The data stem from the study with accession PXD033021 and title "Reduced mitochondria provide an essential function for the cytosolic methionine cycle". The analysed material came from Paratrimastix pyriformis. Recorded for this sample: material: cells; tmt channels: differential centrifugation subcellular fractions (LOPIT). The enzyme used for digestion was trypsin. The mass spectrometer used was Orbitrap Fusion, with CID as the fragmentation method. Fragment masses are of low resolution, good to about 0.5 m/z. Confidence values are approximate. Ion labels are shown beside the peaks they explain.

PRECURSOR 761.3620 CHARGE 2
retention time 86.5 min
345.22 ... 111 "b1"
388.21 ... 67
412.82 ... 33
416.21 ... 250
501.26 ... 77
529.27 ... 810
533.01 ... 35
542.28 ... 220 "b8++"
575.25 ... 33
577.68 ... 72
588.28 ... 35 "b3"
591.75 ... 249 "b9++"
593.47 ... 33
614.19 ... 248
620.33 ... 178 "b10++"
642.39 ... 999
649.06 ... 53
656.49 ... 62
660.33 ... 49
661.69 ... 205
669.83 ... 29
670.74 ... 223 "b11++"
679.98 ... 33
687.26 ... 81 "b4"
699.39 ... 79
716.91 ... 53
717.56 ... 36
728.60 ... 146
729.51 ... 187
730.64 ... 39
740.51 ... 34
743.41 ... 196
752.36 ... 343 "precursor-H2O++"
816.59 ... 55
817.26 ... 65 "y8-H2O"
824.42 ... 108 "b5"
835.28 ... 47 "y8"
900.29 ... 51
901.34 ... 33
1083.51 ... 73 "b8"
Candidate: [TMT6plex]-DGWVHSGDVGTY
Confidence: secure
Modifications: a TMT 6/10/11-plex tag on the N-terminus; Elemental formula: C65[13C]4H97N16[15N]O22; Calculated monoisotopic mass: 1520.7099 Da; Share of listed intensity explained: 30%; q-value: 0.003; From protein: Fatty acyl-CoA synthetase A (PAPYR_5123, A0ABQ8UKW5); Protein's organism: Paratrimastix pyriformis; Termini: one end was not made by the enzyme; Residues whose order the peaks leave open: G2-W3, S6-D8